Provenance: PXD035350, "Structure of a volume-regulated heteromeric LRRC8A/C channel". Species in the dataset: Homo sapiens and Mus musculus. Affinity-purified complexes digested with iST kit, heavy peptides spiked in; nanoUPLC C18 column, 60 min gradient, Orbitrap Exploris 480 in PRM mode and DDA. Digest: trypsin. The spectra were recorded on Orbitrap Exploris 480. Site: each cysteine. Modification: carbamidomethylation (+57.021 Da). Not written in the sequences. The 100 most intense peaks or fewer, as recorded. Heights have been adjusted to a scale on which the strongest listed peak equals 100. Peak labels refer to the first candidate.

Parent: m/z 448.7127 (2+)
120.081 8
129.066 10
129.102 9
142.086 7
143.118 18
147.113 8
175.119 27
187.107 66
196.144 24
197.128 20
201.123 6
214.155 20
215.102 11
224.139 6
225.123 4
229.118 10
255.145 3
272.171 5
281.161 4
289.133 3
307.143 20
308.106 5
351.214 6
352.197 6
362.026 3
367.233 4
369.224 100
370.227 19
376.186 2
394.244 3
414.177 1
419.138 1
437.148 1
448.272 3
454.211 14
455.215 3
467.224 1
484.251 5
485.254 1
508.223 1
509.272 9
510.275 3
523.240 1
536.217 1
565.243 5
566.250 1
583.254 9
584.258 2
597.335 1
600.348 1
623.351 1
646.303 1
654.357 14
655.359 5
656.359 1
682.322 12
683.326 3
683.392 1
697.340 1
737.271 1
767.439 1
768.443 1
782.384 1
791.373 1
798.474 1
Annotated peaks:
  120.08 imm F
  129.10 y1-H2O
  147.11 y1
  187.11 a2
  215.10 b2
  289.13 y2-H2O
  307.14 y2
  376.19 int. VEF
  419.14 int. EFC-H2O
  437.15 int. EFC
  454.21 y3
  455.22 y3 M+1
  536.22 int. VEFC
  565.24 y4-H2O
  566.25 y4-H2O M+1
  583.25 y4
  584.26 y4 M+1
  682.32 y5
  683.33 y5 M+1
Possible peptides:
1) DVVEFCK, 99%
Formula: C39H61N9O13S
Theoretical neutral mass: 895.4110 Da
Intensity explained: 33%
Bonds covered: 5 of 6
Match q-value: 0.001
Order not fixed by the main ion series: D1-V2